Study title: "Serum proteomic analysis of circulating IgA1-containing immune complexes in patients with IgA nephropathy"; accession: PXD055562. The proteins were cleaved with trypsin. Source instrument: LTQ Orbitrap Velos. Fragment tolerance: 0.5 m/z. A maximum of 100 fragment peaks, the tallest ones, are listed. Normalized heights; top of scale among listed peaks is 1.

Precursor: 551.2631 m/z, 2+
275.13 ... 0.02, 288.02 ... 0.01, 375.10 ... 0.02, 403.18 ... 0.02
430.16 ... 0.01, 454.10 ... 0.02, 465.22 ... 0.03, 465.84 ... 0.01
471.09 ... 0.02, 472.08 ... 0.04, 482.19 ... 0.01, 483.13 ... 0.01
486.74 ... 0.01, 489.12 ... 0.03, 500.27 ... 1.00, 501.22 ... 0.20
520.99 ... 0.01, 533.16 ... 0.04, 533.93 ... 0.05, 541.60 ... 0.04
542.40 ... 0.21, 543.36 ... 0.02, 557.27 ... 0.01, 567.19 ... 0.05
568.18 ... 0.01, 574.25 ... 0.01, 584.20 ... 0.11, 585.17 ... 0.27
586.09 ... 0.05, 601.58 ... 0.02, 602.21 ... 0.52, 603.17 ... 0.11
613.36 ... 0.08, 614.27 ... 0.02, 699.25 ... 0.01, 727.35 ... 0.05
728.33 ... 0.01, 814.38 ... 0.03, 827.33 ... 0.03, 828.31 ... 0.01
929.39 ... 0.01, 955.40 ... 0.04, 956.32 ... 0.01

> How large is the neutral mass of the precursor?
The value is 1100.512 Da, the product of (m/z − 1.00728) and 2.

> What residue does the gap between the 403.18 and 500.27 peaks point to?
Between the peaks lies a gap of 97.09, matching proline (P), for which the residue mass is 97.05.

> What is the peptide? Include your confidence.
* GDDSNIPGAQK, high

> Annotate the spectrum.
275.13 is y_2+; 403.18 is y_4+; 500.27 is y_5+; 613.36 is y_6+; 727.35 is y_7+; 814.38 is y_8+; 465.22 is y_9++; 375.10 is b_4+; 489.12 is b_5+; 602.21 is b_6+; 699.25 is b_7+; 827.33 is b_9+; 955.40 is b_10+; 471.09 is b_5-H2O+; 472.08 is b_5-NH3+; 584.20 is b_6-H2O+; 585.17 is b_6-NH3+; 542.40 is precursor-H2O++; 501.22 is y_5+ iso1; 586.09 is b_6-NH3+ iso1; 603.17 is b_6+ iso1; 614.27 is y_6+ iso1; 828.31 is b_9+ iso1; 956.32 is b_10+ iso1

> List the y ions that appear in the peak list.
y2, y4, y5, y6, y7, y8 and y9.